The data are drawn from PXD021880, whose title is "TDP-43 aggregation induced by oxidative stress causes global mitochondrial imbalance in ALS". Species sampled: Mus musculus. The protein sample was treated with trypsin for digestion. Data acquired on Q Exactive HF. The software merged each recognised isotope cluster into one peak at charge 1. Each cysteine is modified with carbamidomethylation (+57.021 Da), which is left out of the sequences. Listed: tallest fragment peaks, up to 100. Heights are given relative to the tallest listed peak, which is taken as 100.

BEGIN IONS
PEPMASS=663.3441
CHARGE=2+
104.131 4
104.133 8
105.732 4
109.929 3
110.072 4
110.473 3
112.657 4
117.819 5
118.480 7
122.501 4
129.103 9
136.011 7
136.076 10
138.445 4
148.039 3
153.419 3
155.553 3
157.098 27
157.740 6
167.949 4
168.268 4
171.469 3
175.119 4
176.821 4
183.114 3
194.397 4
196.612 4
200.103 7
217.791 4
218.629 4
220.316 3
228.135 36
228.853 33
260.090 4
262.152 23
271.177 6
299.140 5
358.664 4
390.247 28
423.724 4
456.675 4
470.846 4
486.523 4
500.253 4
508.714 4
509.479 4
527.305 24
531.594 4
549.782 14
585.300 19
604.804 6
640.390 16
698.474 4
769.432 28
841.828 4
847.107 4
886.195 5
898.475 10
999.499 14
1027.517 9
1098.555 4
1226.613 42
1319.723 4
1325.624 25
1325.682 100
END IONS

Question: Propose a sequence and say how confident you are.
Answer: VGAAEEELHKSR
Match confidence: 0.99

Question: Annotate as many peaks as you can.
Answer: 110.072 immonium H | 129.103 a2 | 157.098 b2 | 175.119 y1 | 200.103 int. GAA | 228.135 b3 | 262.152 y2 | 390.247 y3 | 527.305 y4 | 549.782 y9++ | 585.300 y10++ | 604.804 y11-H2O++ | 640.390 y5 | 769.432 y6 | 898.475 y7 | 1027.517 y8 | 1098.555 y9 | 1226.613 y11 | 1325.682 precursor

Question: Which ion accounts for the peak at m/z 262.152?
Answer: m/z 262.152 corresponds to y2, i.e. the last 2 residues (SR), charge 1+.

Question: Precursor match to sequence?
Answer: theoretical_mz=663.3440; error=+0.1 ppm.